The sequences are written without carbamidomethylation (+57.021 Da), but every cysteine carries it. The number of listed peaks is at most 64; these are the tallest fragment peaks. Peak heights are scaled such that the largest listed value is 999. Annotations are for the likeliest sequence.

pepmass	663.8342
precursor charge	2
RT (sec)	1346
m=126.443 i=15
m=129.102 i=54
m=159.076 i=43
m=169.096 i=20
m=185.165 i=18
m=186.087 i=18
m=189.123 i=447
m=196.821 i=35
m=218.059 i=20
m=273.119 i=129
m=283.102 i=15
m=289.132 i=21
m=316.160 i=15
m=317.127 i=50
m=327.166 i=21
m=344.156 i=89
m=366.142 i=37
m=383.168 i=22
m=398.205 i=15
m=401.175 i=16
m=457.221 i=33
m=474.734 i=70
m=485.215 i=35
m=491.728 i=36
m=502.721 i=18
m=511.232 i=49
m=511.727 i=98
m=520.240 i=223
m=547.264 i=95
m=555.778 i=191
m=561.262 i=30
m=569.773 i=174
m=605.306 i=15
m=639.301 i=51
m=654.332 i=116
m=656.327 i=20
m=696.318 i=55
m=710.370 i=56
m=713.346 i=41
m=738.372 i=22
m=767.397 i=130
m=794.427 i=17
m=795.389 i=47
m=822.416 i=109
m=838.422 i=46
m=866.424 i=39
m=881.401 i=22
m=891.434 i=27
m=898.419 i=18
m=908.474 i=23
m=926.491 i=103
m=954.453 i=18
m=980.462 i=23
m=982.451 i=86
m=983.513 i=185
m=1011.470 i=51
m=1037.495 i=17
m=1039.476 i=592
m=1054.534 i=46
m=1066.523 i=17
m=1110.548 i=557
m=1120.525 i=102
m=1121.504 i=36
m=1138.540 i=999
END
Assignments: 159.08 (b2), 169.10 (internal PA), 186.09 (internal NA), 189.12 (y2), 218.06 (internal CG), 273.12 (b3), 316.16 (a4), 317.13 (internal CGV), 344.16 (b4), 383.17 (b5-18), 401.18 (b5), 485.22 (internal PACGV), 491.73 (b10^2), 511.23 (b11-18^2), 511.73 (b11-17^2), 520.24 (b11^2), 561.26 (b12-17^2), 569.77 (b12^2), 639.30 (internal PRPACG), 654.33 (b7), 794.43 (a9), 822.42 (b9), 926.49 (y9), 954.45 (a10), 982.45 (b10), 983.51 (y10), 1039.48 (b11), 1054.53 (y11), 1110.55 (a12), 1120.53 (b12-18), 1121.50 (b12-17), 1138.54 (b12)
Best hit: TGNAGPRPACGVIG (confident, 99%)
Calculated mass: 1325.6510 Da; Precursor error: +2.1 ppm; Matched intensity: 78%; Cleavages seen: 9 of 13; Protein's organism: Sordaria macrospora; Precursor neutral mass: 1325.654 Da; Peptide ends: one end was not made by the enzyme

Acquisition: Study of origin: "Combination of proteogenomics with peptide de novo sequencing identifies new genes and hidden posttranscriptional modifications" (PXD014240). Sample source (organism): Sordaria macrospora. Sample details: strain: R19027 (wild type); genotype: wild type; genome: PRJNA391581; material: mycelium; time: 7 days; medium: BMM liquid medium; method: trypsin digestion, pH 8. Peptides were generated by digestion with trypsin.